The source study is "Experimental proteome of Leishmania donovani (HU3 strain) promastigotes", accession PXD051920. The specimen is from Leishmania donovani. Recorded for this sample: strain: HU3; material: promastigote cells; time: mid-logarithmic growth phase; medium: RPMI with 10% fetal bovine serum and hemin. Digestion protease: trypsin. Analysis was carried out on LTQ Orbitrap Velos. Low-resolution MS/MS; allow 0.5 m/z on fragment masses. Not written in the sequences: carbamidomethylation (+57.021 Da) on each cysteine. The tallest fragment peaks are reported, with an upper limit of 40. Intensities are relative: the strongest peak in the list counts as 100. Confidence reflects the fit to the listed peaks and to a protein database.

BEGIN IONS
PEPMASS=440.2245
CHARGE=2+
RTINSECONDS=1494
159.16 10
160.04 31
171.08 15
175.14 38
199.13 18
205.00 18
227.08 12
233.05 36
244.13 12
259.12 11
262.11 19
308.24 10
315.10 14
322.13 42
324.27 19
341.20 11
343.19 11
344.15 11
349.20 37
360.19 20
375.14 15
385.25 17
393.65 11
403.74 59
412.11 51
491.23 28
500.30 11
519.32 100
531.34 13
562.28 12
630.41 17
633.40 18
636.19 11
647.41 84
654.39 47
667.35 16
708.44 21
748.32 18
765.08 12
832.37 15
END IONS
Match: MTQGLSSR
Confidence: about even, 50%
Alternative assignments: MTQGISSR (about even, 50%)
Fragment ions (top candidate): y5 at 519.32 | y6 at 647.41 | y1 at 175.14 | y3 at 349.20 | b2 at 233.05 | y6²⁺ at 324.27 | y2 at 262.11 | y7 at 748.32 | b5 at 531.34 | y2-H2O at 244.13 | b3-NH3 at 344.15 | b3-H2O at 343.19